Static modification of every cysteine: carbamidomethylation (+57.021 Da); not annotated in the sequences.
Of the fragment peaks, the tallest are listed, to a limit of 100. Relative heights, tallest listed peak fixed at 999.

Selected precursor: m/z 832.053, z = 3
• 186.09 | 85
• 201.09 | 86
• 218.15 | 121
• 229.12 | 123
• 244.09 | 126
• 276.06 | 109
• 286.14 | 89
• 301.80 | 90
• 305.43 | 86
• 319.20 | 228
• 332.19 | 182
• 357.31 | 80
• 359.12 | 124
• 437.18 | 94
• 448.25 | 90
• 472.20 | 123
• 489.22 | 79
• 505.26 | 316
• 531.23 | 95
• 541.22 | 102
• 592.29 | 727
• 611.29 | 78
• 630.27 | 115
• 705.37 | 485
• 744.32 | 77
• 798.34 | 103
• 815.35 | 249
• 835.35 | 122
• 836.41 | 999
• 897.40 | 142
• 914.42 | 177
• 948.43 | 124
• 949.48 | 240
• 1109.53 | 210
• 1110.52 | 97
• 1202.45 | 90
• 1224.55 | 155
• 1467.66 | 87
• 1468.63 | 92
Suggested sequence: AEGSDVANAVLDGADCIMLSGETAK
Chance of being right: 99%
Other contenders: none
Elemental formula: C101H168N28O41S2
Theoretical neutral mass: 2493.1363 Da
Share of listed intensity explained: 79%
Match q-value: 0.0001
Residues whose order the peaks leave open: A1-E2, G3-A7, L11-A14, A24-K25
Peak labels: [(186.09, "internal AN"), (201.09, "b2"), (218.15, "y2"), (229.12, "internal LD"), (244.09, "internal DGA"), (276.06, "internal DC"), (286.14, "internal DVA"), (319.20, "y3"), (359.12, "internal DGAD"), (448.25, "y4"), (505.26, "y5"), (541.22, "b6-18"), (592.29, "y6"), (630.27, "b7"), (705.37, "y7"), (744.32, "b8"), (798.34, "b9-17"), (815.35, "b9"), (836.41, "y8"), (897.40, "b10-17"), (914.42, "b10"), (949.48, "y9"), (1109.53, "y10"), (1110.52, "y22-17^2"), (1224.55, "y11")]

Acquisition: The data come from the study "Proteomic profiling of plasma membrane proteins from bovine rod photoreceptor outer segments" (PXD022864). The study's record names Bos taurus and Mus musculus. The sample: material: retina serial section; section number: 3. The proteins underwent trypsin digestion. How were the spectra acquired? On Q Exactive HF, using HCD.